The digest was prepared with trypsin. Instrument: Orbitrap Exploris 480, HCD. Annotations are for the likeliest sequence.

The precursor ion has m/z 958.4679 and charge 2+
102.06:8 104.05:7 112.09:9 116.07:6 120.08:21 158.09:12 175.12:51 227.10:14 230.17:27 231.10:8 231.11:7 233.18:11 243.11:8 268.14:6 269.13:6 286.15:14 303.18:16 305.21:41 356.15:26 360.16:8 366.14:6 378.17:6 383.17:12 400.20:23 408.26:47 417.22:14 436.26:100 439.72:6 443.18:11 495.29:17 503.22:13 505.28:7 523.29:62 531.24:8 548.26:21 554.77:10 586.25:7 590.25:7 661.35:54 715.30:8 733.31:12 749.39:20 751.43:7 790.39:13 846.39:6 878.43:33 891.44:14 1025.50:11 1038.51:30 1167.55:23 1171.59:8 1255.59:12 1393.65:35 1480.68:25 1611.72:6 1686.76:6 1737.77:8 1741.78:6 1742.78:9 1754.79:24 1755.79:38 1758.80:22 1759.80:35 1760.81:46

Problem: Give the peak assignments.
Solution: 102.06 Imm-E; 104.05 Imm-M; 112.09 Imm-R-17; 120.08 Imm-F; 158.09 y1-17; 175.12 y1; 227.10 int(PE); 231.10 int(TE); 243.11 int(NQ); 286.15 y2-17; 303.18 y2; 305.21 intact tag; 356.15 int(PEE); 360.16 int(EFT-18); 378.17 int(EFT); 400.20 y3-17; 408.26 a1; 417.22 y3; 436.26 b1; 443.18 int(SPEE); 495.29 a2; 503.22 int(PEEF); 505.28 b2-18; 523.29 b2; 531.24 y4-17; 548.26 y4; 661.35 y5; 733.31 int(PEEFTE); 749.39 b4; 790.39 y6; 878.43 b5; 891.44 y7; 1025.50 b6; 1038.51 y8; 1167.55 y9; 1255.59 b8; 1393.65 y11; 1480.68 y12

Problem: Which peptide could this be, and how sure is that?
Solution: (+304.21)-MSPEEFTEIMNQR, 99%

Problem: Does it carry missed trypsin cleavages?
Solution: No, none.

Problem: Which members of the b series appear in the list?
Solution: b1, b2, b4, b5, b6 and b8.

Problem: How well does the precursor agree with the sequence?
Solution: Against the calculated m/z of 958.4643, the error is +3.8 ppm.